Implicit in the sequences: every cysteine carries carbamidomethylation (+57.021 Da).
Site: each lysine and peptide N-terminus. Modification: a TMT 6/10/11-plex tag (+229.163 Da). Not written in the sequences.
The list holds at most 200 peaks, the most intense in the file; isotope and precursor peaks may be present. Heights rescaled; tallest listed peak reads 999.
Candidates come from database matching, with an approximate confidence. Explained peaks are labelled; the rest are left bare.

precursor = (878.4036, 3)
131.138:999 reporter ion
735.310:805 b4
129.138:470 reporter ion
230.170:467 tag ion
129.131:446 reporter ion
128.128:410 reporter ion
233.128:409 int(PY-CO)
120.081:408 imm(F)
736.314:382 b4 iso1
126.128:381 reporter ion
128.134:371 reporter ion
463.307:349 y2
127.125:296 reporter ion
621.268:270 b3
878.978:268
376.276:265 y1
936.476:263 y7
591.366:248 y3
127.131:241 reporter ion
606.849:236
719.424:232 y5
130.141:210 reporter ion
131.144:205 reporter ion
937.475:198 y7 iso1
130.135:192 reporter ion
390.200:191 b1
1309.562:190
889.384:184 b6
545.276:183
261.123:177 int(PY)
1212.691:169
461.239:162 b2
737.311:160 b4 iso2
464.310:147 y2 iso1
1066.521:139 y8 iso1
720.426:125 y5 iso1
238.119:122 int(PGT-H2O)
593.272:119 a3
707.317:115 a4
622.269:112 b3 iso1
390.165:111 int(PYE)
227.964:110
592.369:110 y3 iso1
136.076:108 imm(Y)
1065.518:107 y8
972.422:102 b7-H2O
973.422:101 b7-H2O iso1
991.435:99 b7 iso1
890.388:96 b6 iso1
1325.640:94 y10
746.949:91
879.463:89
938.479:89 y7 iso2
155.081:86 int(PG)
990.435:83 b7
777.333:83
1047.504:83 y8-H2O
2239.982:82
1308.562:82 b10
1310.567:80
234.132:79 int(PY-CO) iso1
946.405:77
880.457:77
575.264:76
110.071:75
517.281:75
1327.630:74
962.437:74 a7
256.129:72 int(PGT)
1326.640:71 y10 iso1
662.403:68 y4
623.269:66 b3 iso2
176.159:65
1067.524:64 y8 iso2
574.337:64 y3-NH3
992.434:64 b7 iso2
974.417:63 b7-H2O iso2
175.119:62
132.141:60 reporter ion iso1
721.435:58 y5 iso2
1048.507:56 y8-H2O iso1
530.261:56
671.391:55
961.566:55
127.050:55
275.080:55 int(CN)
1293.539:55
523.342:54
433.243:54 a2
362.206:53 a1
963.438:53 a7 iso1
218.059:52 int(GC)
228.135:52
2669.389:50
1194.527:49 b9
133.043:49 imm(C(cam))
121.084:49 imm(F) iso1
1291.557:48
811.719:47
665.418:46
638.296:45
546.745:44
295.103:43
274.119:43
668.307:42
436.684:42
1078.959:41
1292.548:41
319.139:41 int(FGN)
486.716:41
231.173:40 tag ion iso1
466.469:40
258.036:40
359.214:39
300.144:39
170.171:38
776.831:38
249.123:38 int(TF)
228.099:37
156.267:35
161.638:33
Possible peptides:
#1 CACNPGTFGNPYEGCGAQSK - confident
Modifications: only the fixed ones
Precursor error: +0.6 ppm
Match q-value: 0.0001
Taxon: Drosophila melanogaster
Stretches of unproven order: P5-G6, F8-G9, P11-Y12, G14-C15

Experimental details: Taxon: Drosophila melanogaster. The sample: material: embryos; time: 18-24 h after egg laying; extract: anti-HA immunoprecipitation; mixed conditions: BRWD3-HA IP and Oregon-R control IP, 3 replicates each. Peptides were produced with trypsin as the protease. The measurements used Orbitrap Fusion as the mass spectrometer and HCD for fragmentation.